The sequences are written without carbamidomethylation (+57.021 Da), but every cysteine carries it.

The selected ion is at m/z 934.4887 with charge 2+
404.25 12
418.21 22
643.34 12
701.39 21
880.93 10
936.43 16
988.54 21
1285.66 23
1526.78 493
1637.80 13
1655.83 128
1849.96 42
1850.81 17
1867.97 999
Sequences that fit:
1) LVEPGSPAEK(+72.02)SGLLAGDR - uncertain
Observed mass: 1866.963 Da
Fragment ions:
| m/z | ion |
|---|---|
| 1867.97 | p |
| 1526.78 | y(15) |
| 1655.83 | y(16) |
| 1285.66 | y(12) |
| 418.21 | y(4) |
| 988.54 | y(9) |
| 701.39 | y(7) |
| 1637.80 | y(16)-H2O |
| 643.34 | y(12)²⁺ |

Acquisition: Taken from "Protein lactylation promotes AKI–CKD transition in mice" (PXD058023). Derived from Mus musculus. Digested with trypsin. Data were collected on timsTOF Pro. Processing: isotope clusters collapsed and converted to charge 1; other peaks left as measured.